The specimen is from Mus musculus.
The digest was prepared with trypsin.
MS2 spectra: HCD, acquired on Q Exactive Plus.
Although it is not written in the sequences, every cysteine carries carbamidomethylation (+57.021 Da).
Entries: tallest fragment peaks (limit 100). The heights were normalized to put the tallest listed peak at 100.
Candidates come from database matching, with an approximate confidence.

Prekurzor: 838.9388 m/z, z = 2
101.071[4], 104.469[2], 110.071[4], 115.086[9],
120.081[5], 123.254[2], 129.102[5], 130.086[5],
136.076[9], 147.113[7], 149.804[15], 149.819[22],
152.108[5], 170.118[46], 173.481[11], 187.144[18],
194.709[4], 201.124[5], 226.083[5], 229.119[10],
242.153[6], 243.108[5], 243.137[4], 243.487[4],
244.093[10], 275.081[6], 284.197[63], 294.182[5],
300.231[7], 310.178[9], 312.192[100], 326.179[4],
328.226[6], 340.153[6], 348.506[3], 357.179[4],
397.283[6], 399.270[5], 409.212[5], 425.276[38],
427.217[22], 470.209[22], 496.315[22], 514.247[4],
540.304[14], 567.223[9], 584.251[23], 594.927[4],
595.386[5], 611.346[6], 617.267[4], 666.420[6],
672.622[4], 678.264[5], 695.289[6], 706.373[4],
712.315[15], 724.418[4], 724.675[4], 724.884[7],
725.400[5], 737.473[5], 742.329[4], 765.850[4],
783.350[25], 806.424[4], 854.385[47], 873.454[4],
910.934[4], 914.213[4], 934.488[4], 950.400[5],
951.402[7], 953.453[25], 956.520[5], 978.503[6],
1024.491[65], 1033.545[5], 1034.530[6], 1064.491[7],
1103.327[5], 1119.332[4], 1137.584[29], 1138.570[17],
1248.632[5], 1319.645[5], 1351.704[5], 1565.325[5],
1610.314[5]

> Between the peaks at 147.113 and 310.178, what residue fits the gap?
The gap comes to 163.065. The residue that fits is tyrosine (Y), residue mass 163.063.

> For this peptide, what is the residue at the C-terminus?
K = lysine.

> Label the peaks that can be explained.
y1 +K: 147.113
y2 +Y: 310.178
y3 +C: 470.209
y4 +N: 584.251
y5 +Q: 712.315
y6 +A: 783.350
y7 +A: 854.385
y8 +V: 953.453
y9 +A: 1024.491
y10 +I: 1137.584
y11 +K(+86.04): 1351.704
y12²⁺ +P: 724.884
b2 +LD: 229.119
b4 +PK(+86.04): 540.304
b6 +IA: 724.418
y1-H2O: 129.102
y1-NH3: 130.086
y4-NH3: 567.223
y5-NH3: 695.289
a2: 201.124
internal-AVA: 242.153
internal-IAV: 284.197
internal-PK(+86.04)I: 425.276
internal-DPK(+86.04): 427.217
internal-PK(+86.04)IA: 496.315
internal-PK(+86.04)IAV: 595.386
internal-PK(+86.04)IAVA: 666.420
imm. Q: 101.071
imm. Y: 136.076

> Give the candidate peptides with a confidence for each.
1) LDPK(+86.04)IAVAAQNCYK (confidence 90%)

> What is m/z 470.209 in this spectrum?
Identity of m/z 470.209: y3 - the last 3 residues (CYK), charge 1+.

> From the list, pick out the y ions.
y1, y2, y3, y4, y5, y6, y7, y8, y9, y10, y11 and y12.

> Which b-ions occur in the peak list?
b2, b4 and b6.

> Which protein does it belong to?
Triosephosphate isomerase (Tpi1, P17751), residues 56 to 69.